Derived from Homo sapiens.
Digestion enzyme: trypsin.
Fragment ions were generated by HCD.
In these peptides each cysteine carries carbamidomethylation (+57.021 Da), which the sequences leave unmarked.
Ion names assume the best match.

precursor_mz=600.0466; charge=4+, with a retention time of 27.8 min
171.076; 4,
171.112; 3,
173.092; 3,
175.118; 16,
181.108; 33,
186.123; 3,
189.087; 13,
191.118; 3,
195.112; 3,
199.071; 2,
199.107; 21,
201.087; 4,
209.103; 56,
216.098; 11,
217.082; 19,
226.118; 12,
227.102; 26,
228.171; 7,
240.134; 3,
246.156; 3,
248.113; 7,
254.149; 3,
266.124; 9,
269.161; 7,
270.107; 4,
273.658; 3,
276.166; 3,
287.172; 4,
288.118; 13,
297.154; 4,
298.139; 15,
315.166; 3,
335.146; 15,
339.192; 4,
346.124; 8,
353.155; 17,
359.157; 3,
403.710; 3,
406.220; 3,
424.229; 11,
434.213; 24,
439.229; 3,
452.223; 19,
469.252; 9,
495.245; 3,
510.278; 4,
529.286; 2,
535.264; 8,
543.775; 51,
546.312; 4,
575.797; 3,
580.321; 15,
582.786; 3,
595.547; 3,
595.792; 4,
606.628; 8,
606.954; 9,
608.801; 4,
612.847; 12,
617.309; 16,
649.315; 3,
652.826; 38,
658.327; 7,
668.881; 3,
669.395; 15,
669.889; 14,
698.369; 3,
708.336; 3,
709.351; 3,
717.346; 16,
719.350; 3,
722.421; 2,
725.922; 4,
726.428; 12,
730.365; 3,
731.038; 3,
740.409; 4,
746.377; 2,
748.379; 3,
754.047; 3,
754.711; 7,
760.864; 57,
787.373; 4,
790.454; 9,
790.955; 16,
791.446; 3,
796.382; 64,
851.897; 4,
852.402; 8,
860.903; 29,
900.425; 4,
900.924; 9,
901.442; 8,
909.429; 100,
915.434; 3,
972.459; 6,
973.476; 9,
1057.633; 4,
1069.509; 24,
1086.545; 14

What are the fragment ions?
internal EA-CO = 173.09, y1 = 175.12, a2 = 181.11, internal SE-CO = 189.09, internal SE-H2O = 199.07, internal PE-CO = 199.11, internal EA = 201.09, b2 = 209.10, internal AGS = 216.10, internal SE = 217.08, internal PGA = 226.12, internal PE = 227.10, internal VK = 228.17, b3-H2O = 248.11, b3 = 266.12, internal EAS-H2O = 270.11, y4++ = 273.66, y2 = 276.17, internal EAS = 288.12, internal PEA = 298.14, internal AGSV = 315.17, b4-H2O = 335.15, b7++ = 339.19, b4 = 353.16, internal ASEA = 359.16, b8++ = 403.71, a5 = 424.23, b5-H2O = 434.21, b9++ = 439.23, b5 = 452.22, y8++ = 495.25, y4-NH3 = 529.29, y9-NH3++ = 535.26, y9++ = 543.78, y4 = 546.31, b6 = 580.32, b12++ = 582.79, parent-H2O++++ = 595.55, parent-NH3++++ = 595.79, y16+++ = 606.63, y10-NH3++ = 608.80, y10++ = 617.31, y17+++ = 649.32, y11++ = 652.83, y5-NH3 = 658.33, y12-H2O++ = 708.34, y12++ = 717.35, y20+++ = 730.37, y21+++ = 754.05, y13++ = 760.86, y14-H2O++ = 787.37, y14++ = 796.38, y15-H2O++ = 851.90, y15++ = 860.90, y16-H2O++ = 900.43, y16-NH3++ = 900.92, y16++ = 909.43, y7-NH3 = 915.43, y8-NH3 = 972.46, y17++ = 973.48, y9-NH3 = 1069.51, y9 = 1086.55

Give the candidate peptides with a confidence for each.
  HAGSVKPEASEAFPGAWENRTR 99%

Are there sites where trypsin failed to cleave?
Total missed: 1 (after R20).